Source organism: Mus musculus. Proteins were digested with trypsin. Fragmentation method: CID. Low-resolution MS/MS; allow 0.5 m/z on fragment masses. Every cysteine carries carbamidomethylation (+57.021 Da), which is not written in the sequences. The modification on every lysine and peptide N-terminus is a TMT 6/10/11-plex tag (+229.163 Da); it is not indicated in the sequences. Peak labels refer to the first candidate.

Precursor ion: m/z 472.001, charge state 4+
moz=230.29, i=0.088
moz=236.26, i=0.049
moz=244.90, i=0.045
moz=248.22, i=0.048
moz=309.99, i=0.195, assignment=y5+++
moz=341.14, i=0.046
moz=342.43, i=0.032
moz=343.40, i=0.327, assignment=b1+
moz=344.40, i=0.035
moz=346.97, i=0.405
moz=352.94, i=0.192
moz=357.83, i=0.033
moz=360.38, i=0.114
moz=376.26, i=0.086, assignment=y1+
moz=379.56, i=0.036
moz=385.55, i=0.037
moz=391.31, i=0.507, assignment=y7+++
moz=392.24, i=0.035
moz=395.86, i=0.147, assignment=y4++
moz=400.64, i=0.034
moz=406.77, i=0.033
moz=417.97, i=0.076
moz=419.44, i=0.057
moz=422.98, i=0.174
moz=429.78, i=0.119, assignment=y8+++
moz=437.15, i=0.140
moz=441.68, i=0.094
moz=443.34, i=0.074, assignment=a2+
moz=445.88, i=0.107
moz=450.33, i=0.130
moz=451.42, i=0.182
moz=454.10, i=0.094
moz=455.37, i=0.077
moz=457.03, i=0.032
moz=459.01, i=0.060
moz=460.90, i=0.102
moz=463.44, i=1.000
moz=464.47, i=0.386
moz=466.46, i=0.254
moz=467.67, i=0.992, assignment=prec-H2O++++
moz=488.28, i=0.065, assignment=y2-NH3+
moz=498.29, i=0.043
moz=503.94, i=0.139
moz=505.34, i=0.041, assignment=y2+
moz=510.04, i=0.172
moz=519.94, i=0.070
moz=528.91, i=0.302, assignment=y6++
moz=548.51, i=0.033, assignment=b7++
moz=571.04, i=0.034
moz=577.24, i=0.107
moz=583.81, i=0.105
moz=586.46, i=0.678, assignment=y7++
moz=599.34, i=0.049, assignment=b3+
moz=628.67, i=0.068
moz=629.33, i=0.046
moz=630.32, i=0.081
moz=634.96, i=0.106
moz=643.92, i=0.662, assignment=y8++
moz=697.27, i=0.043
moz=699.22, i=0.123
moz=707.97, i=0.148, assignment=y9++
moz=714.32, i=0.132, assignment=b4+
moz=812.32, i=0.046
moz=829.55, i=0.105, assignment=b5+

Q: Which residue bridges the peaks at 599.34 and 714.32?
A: gap=114.98; residue=aspartate (D); residue mass=115.03

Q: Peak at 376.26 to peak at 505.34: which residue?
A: A gap of 129.08 fits glutamate (E), residue mass 129.04.

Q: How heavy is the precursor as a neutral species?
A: In daltons, 1883.975, from (m/z − 1.00728) × 4.

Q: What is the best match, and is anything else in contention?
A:
#1 LQQDDEHREEK	99%

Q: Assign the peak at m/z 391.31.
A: The ion at m/z 391.31 is y7+++, corresponding to the last 7 residues (DEHREEK), charge 3+.

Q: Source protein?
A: Zinc finger protein 37 (Zfp37, P17141), residues 88 to 98.

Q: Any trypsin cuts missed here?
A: 1; cleavage was missed after R8.